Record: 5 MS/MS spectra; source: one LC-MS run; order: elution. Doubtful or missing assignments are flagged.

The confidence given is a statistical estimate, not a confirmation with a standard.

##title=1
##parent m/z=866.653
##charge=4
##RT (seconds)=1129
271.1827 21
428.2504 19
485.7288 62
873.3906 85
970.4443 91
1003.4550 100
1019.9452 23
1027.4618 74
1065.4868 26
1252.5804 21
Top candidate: none found

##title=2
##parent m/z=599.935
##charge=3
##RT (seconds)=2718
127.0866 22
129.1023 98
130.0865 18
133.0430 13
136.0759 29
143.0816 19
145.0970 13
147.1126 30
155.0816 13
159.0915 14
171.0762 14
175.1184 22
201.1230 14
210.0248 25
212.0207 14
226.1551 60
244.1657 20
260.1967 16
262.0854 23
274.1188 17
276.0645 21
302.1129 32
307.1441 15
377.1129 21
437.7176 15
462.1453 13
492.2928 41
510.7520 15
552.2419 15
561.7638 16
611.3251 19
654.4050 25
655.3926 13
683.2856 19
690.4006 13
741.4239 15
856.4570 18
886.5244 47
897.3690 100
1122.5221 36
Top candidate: TC[+57.0215]DWLPKPN[+0.9840]MSASC[+57.0215]K picked at isotope +2, favoured, 75% / TC[+57.0215]DWLPKPNMSASC[+57.0215]K picked at isotope +3, outside chance, 5%
The extra dalton could be deamidation or an isotope peak.
From protein: Prosaposin (PSAP, P07602) | Taxon: Homo sapiens
Ions assigned for the first candidate: 147.1126 (y1), 307.1441 (y2), 552.2419 (y5), 683.2856 (y6), 262.0854 (b2), 377.1129 (b3), 129.1023 (y1-H2O), 130.0865 (y1-NH3), 133.0430 (immonium C(cam)), 159.0915 (immonium W)

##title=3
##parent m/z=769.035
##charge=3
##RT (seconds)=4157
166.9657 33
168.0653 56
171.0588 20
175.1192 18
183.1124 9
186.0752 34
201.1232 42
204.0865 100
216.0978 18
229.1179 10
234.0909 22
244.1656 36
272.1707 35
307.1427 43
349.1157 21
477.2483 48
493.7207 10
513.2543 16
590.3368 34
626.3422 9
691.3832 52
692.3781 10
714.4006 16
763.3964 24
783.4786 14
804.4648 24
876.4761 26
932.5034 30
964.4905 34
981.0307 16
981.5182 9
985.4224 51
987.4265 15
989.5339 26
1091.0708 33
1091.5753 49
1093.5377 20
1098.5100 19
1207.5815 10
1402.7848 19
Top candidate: LN[+0.9840]LTHC[+57.0215]QDINEC[+57.0215]LTLGLC[+57.0215]K picked at isotope +2, probable, 90%
PTMs: deamidation on N2, carbamidomethylation on C6, carbamidomethylation on C12 and carbamidomethylation on C18 | From protein: Latent-transforming growth factor beta-binding protein 2 (LTBP2, Q14767) | Taxon: Homo sapiens | Order taken from the database: L1-N2, L3-I9, G16-L17, C18-K19
Ions assigned: 307.1427 (y2), 477.2483 (y4), 590.3368 (y5), 691.3832 (y6), 804.4648 (y7), 964.4905 (y8), 1093.5377 (y9), 1207.5815 (y10), 229.1179 (b2), 201.1232 (a2)

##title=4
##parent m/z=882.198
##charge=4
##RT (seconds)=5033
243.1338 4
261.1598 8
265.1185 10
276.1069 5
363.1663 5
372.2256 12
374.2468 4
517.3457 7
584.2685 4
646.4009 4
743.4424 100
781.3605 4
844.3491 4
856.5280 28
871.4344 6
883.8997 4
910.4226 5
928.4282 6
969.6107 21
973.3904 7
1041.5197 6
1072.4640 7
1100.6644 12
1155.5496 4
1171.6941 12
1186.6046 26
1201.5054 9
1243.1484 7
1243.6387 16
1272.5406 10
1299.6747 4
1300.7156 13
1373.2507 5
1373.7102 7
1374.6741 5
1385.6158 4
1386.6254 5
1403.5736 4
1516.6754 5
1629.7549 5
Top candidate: YTGN[+0.9840]ASALFILPDQDKMEEVEAMLLPETLKR picked at isotope +2, favoured, 65% / YTGNASALFILPDQDKMEEVEAMLLPETLKR picked at isotope +3, outside chance, 20%
The extra dalton could be deamidation or an isotope peak.
From protein: Alpha-1-antichymotrypsin (SERPINA3, P01011) | Taxon: Homo sapiens
Ions assigned for the first candidate: 517.3457 (y4), 646.4009 (y5), 743.4424 (y6), 372.2256 (y6^2+), 856.5280 (y7), 969.6107 (y8), 1100.6644 (y9), 1171.6941 (y10), 1300.7156 (y11), 1186.6046 (y20^2+), 1243.1484 (y21^2+), 1299.6747 (y22^2+), 265.1185 (b2), 261.1598 (int. LF), 374.2468 (int. LFI), 584.2685 (int. PDQDK)

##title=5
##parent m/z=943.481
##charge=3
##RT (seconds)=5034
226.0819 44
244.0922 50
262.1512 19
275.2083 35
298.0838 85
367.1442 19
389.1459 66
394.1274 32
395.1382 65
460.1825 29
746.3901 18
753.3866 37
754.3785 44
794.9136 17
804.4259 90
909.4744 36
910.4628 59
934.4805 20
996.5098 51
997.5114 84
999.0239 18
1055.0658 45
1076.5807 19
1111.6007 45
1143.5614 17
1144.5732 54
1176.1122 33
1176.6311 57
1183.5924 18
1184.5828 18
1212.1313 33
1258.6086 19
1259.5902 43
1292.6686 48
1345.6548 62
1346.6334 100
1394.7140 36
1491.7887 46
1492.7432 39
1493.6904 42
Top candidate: ENYAELLEDAFLKN[+0.9840]VTAQIC[+57.0215]IDKK picked at isotope +2, uncertain, 55%
Ions assigned: 275.2083 (y2), 1076.5807 (y9), 997.5114 (y17^2+), 244.0922 (b2), 226.0819 (b2-H2O), 389.1459 (b3-H2O), 460.1825 (b4-H2O)

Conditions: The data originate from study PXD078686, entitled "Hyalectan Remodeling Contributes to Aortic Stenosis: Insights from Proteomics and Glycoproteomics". Organism(s): Homo sapiens. Human aortic valve leaflets from heart transplant donors (controls) and from patients with calcific aortic valve disease, the latter split into noncalcified and calcified regions, were profiled by extracellular matrix proteomics to study hyalectan remodelling. This dataset holds the guanidine hydrochloride (core matrisome) extracts. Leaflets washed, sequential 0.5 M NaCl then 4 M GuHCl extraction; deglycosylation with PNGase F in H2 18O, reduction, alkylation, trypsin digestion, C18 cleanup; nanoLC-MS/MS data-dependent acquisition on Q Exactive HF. Protease for the digest: trypsin. Mass spectrometer: Q Exactive HF. Fragmentation method: HCD.